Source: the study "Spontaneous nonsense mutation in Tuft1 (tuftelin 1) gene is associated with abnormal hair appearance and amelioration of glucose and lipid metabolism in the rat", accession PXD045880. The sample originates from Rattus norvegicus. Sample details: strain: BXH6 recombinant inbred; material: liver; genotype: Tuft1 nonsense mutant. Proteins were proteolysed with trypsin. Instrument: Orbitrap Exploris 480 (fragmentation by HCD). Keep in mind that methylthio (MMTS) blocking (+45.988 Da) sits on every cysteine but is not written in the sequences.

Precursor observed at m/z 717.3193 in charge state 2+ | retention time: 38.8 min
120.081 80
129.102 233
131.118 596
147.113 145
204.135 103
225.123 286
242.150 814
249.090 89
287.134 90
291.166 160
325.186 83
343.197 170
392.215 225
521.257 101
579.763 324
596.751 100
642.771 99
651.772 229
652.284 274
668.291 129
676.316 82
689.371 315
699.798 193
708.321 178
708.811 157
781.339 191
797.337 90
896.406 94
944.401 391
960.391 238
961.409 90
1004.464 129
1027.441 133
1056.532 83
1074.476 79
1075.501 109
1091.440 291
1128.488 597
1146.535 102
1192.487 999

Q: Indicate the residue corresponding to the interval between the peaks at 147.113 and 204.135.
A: The residue matching the gap of 57.022 is glycine (G), residue mass 57.021.

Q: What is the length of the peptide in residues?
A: Residues: 12.

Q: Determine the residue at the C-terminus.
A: Lysine, i.e. K.

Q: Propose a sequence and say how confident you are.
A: LQTMYEM(ox)ETSGK
P(correct): 85%
Other candidates: LQTM(ox)YEMETSGK, 15%

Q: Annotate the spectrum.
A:
129.102: y1-18
147.113: y1
204.135: y2
225.123: b2-17
242.150: b2
291.166: y3
325.186: b3-18
343.197: b3
392.215: y4
521.257: y5
596.751: y10^2
651.772: y11-18^2
668.291: y6
708.321: precursor-18^2
708.811: precursor-17^2
797.337: y7
896.406: y8-64
960.391: y8
1027.441: y9-64
1091.440: y9
1128.488: y10-64
1192.487: y10

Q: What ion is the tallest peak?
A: That's y10 at m/z 1192.487, in other words the last 10 residues (TMYEMETSGK), charge 1+.